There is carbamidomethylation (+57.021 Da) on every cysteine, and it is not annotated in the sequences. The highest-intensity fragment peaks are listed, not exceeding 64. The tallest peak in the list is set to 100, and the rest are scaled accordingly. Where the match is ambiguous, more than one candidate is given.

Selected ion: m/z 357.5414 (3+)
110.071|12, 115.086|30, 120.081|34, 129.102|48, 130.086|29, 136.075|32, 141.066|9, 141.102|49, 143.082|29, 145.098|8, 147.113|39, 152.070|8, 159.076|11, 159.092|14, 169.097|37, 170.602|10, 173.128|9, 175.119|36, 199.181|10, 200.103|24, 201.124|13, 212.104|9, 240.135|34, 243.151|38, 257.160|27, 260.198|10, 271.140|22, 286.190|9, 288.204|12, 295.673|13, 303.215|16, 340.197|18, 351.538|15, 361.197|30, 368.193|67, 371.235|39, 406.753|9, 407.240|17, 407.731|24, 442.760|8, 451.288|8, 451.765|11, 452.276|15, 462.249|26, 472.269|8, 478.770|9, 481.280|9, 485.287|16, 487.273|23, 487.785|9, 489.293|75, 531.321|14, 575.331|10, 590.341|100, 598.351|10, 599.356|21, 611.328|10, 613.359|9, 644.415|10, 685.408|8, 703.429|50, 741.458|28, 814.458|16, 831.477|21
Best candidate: PAAQLTWRK, high
Formula: C49H79N15O12; Monoisotopic mass: 1069.6033 Da; Error: -0.8 ppm; Explained intensity: 60%; Bond coverage: 7 of 8; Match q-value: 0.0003; Protein: Cell adhesion molecule 3 (Cadm3, Q99N28); Organism: Mus musculus; Neutral mass: 1069.602 Da; Order not fixed by the main ion series: P1-A2
Assignments:
110.071|12 <?>, 115.086|30 <int(AA-CO)>, 120.081|34 <?>, 129.102|48 <y1-H2O>, 130.086|29 <y1-NH3>, 136.075|32 <?>, 141.066|9 <?>, 141.102|49 <a2>, 143.082|29 <int(AA)>, 145.098|8 <?>, 147.113|39 <y1>, 152.070|8 <?>, 159.076|11 <?>, 159.092|14 <imm W>, 169.097|37 <b2>, 170.602|10 <?>, 173.128|9 <?>, 175.119|36 <?>, 199.181|10 <?>, 200.103|24 <int(AQ)>, 201.124|13 <?>, 212.104|9 <?>, 240.135|34 <b3>, 243.151|38 <?>, 257.160|27 <?>, 260.198|10 <?>, 271.140|22 <int(AAQ)>, 286.190|9 <y2-NH3>, 288.204|12 <?>, 295.673|13 <y4^2>, 303.215|16 <y2>, 340.197|18 <a4>, 351.538|15 <precursor-H2O^3>, 361.197|30 <?>, 368.193|67 <b4>, 371.235|39 <?>, 406.753|9 <?>, 407.240|17 <y6-H2O^2>, 407.731|24 <y6-NH3^2>, 442.760|8 <y7-H2O^2>, 451.288|8 <?>, 451.765|11 <y7^2>, 452.276|15 <?>, 462.249|26 <?>, 472.269|8 <y3-NH3>, 478.770|9 <y8-NH3^2>, 481.280|9 <b5>, 485.287|16 <?>, 487.273|23 <?>, 487.785|9 <?>, 489.293|75 <y3>, 531.321|14 <?>, 575.331|10 <?>, 590.341|100 <y4>, 598.351|10 <?>, 599.356|21 <?>, 611.328|10 <?>, 613.359|9 <?>, 644.415|10 <?>, 685.408|8 <y5-H2O>, 703.429|50 <y5>, 741.458|28 <?>, 814.458|16 <y6-NH3>, 831.477|21 <y6>

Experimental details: The study covers Homo sapiens and Mus musculus. Sample conditions: strain: C57BL/6; material: cerebellum; genotype: Sacs knockout; extract: whole tissue lysate (8 M urea); method: Orbitrap Exploris 480. The protein sample was treated with trypsin for digestion. Acquired with HCD fragmentation.